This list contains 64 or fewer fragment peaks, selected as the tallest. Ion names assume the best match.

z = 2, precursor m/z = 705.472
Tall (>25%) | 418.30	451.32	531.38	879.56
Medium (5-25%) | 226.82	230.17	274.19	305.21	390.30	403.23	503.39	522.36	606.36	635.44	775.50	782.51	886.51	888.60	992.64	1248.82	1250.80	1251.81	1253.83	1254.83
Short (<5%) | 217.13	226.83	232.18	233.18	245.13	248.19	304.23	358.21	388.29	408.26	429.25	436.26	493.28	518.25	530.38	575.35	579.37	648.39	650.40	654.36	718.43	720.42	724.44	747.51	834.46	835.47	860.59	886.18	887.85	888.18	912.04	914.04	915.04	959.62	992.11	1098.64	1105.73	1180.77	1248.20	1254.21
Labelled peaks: 217.13 (int(PF-CO)), 245.13 (int(PF)), 305.21 (tag ion), 358.21 (int(IPF)), 390.30 (a1), 418.30 (b1), 429.25 (int(PFLA)), 451.32 (y1), 503.39 (a2), 522.36 (y2), 531.38 (b2), 635.44 (y3), 747.51 (a4), 775.50 (b4), 782.51 (y4), 879.56 (y5), 959.62 (b6), 992.64 (y6)
ID: [+304.2071]-LIPFLAK[+304.2071]
Match probability: 99%
Mods: a TMTpro tag on the N-terminus and a TMTpro tag on K7
Formula: C57[13C]14H118N10[15N]4O14
Intensity explained: 69%
Bonds covered: 6 of 6
Protein match: Microcin C7 self-immunity protein (mccF, Q6MLQ7)
Protein positions: 88-94
Organism: Bdellovibrio bacteriovorus
Precursor neutral mass: 1408.929 Da

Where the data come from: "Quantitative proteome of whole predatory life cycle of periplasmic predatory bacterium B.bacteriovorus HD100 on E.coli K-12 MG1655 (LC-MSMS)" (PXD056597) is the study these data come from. The sample analysed here came from Bdellovibrio bacteriovorus HD100. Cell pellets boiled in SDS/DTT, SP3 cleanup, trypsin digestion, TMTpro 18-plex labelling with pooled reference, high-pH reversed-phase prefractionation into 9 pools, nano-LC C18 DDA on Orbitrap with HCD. Proteins were proteolysed with trypsin. Data acquired on Orbitrap Fusion Lumos.